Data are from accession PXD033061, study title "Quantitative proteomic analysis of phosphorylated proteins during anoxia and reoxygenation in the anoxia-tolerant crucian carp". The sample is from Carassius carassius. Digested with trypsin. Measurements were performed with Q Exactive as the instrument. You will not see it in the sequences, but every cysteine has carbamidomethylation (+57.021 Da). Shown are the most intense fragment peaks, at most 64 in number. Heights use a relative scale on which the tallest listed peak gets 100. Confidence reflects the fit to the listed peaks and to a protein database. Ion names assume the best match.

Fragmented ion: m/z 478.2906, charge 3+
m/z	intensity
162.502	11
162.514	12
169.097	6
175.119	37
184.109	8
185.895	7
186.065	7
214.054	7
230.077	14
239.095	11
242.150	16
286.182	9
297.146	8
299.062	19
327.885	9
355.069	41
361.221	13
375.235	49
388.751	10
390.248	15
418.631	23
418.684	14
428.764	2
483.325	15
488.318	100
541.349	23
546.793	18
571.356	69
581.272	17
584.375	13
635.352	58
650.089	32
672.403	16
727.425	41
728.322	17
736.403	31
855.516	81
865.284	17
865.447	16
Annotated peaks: 175.119 (y1 +R), 375.235 (y3 +VT), 488.318 (y4 +L), 635.352 (y5 +M[Oxidation]), 736.403 (y6 +T), 483.325 (b5), 571.356 (y5-CH4SO), 672.403 (y6-CH4SO), 242.150 (internal GAI)
Best hit: LKGAILTTM[Oxidation]LVTR
Match confidence: 99%
Modifications: oxidation on M9 | Calculated mass: 1431.8483 Da | Matched intensity: 43% | Backbone bonds with an ion: 6 of 12 | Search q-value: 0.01 | Protein match: calcium/calmodulin-dependent protein kinase (LOC113063851, A0A6P6M021) | Measured neutral mass: 1431.850 Da